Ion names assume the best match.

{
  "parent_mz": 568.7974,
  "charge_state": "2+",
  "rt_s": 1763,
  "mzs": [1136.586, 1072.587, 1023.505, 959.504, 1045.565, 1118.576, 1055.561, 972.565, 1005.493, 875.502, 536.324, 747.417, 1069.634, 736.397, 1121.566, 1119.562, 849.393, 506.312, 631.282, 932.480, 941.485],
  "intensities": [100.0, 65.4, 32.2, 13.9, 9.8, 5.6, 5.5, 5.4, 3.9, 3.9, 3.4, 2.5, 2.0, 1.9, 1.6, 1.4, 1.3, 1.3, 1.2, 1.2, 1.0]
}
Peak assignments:
* 506.312 = y4
* 631.282 = b5
* 736.397 = y6
* 849.393 = b7
* 1005.493 = b8
* 1136.586 = precursor
Sequence: M(+15.99)PRTEFARL
Conf.: 0.90
Modified residues: oxidation on M1
Molecular formula: C49H81N15O14S
Precursor mass error: -0.5 ppm
Matched intensity: 41%
Bonds covered: 4 of 8
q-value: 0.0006
Species: Homo sapiens
Residues the ladder does not order: M1-R3, T4-E5, F6-A7

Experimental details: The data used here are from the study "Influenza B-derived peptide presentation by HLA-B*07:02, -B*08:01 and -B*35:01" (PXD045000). The sample under study is from Homo sapiens. The study identifies influenza B virus peptides presented by HLA-B*07:02, -B*08:01 and -B*35:01, using C1R B-lymphoblastoid cells transfected with each allele, infected with influenza B or left uninfected, and profiling HLA class I immunopeptidomes. This deposit holds the uninfected C1R.B*07:02 and C1R.B*35:01 samples, each split into 9 peptide fraction pools. Sample conditions: strain: C1R.B*07:02; material: B-lymphoblastoid cells; genotype: transfected with HLA-B*07:02; treatment: uninfected; extract: HLA class I peptides immunopurified with W6/32 antibody; fraction: pool 8. Protease digestion: not performed. What were the spectra measured on? Q Exactive.